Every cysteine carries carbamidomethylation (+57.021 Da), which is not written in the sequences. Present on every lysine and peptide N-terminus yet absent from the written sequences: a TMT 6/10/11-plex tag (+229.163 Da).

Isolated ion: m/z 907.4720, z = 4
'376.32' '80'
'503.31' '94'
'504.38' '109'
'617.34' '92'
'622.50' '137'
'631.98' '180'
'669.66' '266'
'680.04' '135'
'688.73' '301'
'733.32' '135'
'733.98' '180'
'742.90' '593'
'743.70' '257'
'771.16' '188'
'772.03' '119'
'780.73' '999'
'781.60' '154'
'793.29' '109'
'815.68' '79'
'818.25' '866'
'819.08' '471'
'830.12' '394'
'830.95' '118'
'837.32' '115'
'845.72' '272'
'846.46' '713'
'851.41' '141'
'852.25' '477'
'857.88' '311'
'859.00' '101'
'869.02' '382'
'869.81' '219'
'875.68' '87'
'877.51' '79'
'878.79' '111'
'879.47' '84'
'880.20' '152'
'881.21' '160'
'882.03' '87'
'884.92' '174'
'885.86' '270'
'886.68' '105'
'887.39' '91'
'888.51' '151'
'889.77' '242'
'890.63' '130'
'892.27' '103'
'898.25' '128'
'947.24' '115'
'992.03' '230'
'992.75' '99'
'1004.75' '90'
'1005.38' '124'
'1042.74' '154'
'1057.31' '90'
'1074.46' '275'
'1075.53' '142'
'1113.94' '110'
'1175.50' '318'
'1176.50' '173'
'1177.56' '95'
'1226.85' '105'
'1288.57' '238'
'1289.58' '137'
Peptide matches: {"SKNYEFMWNPHLGYILTCPSNLGTGLR": 0.90}
Modifications: only the fixed ones
Molecular formula: C159[13C]8H254N40[15N]2O44S2
Calculated mass: 3625.8580 Da
Share of listed intensity explained: 37%
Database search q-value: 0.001
Protein's organism: Mus musculus
Marked peaks:
503.31  y5
1074.46  y10
1175.50  y11
1288.57  y12
680.04  b7^2
830.12  b9^2
688.73  b13^3
742.90  b14^3
780.73  b15^3
1226.85  b16^2
818.25  b16^3
947.24  y24^3 or b11^2
1113.94  b14^2 or b25^3
1075.53  y10 M+1
1176.50  y11 M+1
1289.58  y12 M+1

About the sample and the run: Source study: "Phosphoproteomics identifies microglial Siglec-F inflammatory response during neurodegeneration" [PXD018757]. Biological source: Mus musculus. The sample: method: TMT labelled, phosphopeptide enrichment, LC-MS/MS. Protease: trypsin. Fragmentation | CID. Fragment masses are of low resolution, good to about 0.5 m/z.